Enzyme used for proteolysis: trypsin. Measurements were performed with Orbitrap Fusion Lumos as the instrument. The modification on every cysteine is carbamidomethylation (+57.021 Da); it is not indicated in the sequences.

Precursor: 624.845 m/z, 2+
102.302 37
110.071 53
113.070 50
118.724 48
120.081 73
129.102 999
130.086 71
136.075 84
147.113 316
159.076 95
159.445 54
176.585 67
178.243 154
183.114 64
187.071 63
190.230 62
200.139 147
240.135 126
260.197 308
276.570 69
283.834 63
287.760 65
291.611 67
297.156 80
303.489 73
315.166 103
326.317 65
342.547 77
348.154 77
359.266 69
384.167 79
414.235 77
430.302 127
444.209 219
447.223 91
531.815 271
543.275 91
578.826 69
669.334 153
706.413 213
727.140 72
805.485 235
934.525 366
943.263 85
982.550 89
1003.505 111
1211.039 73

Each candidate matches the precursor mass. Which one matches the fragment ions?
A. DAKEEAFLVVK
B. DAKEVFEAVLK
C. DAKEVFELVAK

DAKEVFEAVLK, choice B.

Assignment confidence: confident
Labelled peaks:
imm(F): 120.08
y1-H2O: 129.10
y1-NH3: 130.09
y1: 147.11
a2: 159.08
b2: 187.07
AK internal: 200.14
y2: 260.20
b3-H2O: 297.16
b3: 315.17
FEA internal: 348.15
y3: 359.27
y4: 430.30
b4: 444.21
VFEA internal: 447.22
y9++: 531.82
b5: 543.28
y6: 706.41
y7: 805.49
y8: 934.53